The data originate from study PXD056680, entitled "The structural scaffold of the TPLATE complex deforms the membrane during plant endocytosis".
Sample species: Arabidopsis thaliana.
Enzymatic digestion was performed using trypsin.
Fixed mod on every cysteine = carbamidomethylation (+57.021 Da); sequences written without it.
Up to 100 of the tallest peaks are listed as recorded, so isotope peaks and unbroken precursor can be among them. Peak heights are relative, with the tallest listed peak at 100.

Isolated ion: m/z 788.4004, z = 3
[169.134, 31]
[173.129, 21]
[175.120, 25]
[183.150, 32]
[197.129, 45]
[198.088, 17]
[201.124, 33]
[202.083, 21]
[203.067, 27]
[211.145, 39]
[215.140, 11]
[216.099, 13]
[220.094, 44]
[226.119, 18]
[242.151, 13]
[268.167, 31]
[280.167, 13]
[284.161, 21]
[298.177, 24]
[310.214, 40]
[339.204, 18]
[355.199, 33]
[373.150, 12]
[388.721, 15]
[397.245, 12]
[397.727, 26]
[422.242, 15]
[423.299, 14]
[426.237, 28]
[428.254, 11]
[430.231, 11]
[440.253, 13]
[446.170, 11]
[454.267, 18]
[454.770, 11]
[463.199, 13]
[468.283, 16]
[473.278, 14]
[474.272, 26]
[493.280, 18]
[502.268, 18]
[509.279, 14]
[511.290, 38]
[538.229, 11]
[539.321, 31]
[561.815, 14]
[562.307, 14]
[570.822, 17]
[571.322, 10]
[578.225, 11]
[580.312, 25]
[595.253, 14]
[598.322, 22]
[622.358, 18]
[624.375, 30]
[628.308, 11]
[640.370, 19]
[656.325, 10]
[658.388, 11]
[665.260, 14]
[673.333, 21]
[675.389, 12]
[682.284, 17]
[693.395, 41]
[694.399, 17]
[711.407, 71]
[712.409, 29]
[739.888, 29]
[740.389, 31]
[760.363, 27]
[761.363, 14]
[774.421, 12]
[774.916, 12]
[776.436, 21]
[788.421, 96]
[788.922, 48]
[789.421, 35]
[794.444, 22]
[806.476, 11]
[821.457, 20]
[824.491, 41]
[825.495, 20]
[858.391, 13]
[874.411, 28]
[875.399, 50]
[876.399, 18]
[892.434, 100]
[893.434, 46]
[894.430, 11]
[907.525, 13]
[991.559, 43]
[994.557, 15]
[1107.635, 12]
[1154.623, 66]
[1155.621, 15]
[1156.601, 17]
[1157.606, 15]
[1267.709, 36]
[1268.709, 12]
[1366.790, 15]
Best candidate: ISPVAATAISTIQSMPLSGFGNSN [confident]
Modified residues: none | Elemental formula: C102H167N27O35S | Precursor mass error: -1.9 ppm | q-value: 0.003 | Termini: one end was not made by the enzyme
Fragment annotation: 173.13 a2; 201.12 b2; 202.08 y2-H2O; 203.07 y2-NH3; 220.09 y2; 242.15 int(VAA); 268.17 int(PVA); 280.17 b3-H2O; 284.16 int(SPV); 298.18 b3; 339.20 int(PVAA); 355.20 int(SPVA); 373.15 y4-H2O; 397.25 b4; 430.23 int(STIQ); 440.25 int(PVAAT); 468.28 b5; 502.27 int(PLSGF); 511.29 int(PVAATA); 538.23 y5; 539.32 b6; 578.23 y6-NH3; 595.25 y6; 622.36 b7-H2O; 640.37 b7; 665.26 y7-NH3; 682.28 y7; 693.40 b8-H2O; 694.40 b8-H2O isotope; 711.41 b8; 712.41 b8 isotope; 806.48 b9-H2O; 824.49 b9; 825.50 b9 isotope; 874.41 y9-H2O; 875.40 y9-NH3; 876.40 y9-NH3 isotope; 994.56 b11-H2O